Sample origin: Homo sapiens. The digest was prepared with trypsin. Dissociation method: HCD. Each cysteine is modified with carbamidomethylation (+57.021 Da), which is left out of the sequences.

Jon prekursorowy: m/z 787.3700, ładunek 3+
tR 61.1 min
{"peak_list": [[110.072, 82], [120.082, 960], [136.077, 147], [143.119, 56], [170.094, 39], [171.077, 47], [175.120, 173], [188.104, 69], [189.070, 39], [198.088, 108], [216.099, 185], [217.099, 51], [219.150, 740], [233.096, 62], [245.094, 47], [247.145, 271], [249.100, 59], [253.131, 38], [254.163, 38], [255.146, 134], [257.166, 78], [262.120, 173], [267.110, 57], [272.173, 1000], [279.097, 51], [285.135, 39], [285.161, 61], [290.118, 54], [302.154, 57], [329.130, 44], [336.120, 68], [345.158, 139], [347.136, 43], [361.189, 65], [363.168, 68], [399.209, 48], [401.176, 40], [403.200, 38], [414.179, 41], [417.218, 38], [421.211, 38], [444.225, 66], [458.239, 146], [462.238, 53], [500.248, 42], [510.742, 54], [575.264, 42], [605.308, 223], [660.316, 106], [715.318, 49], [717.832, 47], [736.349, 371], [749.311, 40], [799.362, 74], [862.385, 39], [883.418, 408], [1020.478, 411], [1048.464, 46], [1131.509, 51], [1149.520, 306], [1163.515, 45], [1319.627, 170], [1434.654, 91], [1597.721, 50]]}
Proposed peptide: VFNTMGLYDGIEHFMFGEPR
Match confidence: near certain, 99%
Close rivals: none found
Mods: none
Molecular formula: C108H154N26O30S2
Precursor error: +4.9 ppm
Bonds covered: 14 of 19
Protein's organism: Homo sapiens
Order taken from the database: V1-F2, M5-L7, G10-I11, G17-E18
What each peak is: {"110.072": "immonium H", "120.082": "immonium F", "136.077": "immonium Y", "175.120": "y1+", "188.104": "int. NT-CO", "189.070": "int. MG", "198.088": "int. NT-H2O", "216.099": "int. NT", "219.150": "a2+", "233.096": "int. TM", "247.145": "b2+", "249.100": "int. EH-H2O", "254.163": "y2-H2O+", "255.146": "y2-NH3+", "262.120": "int. FN", "267.110": "int. EH", "272.173": "y2+", "279.097": "int. YD", "285.135": "int. HF", "290.118": "int. TMG", "302.154": "int. MGL", "336.120": "int. YDG", "345.158": "int. FNT-H2O", "361.189": "b3+", "363.168": "int. FNT", "414.179": "int. EHF", "444.225": "b4-H2O+", "458.239": "y4+", "462.238": "b4+", "510.742": "y8++", "575.264": "y9++", "605.308": "y5+", "660.316": "y11++", "717.832": "y12++", "736.349": "y6+", "799.362": "y13++", "883.418": "y7+", "1020.478": "y8+", "1131.509": "y9-H2O+", "1149.520": "y9+", "1319.627": "y11+", "1434.654": "y12+", "1597.721": "y13+"}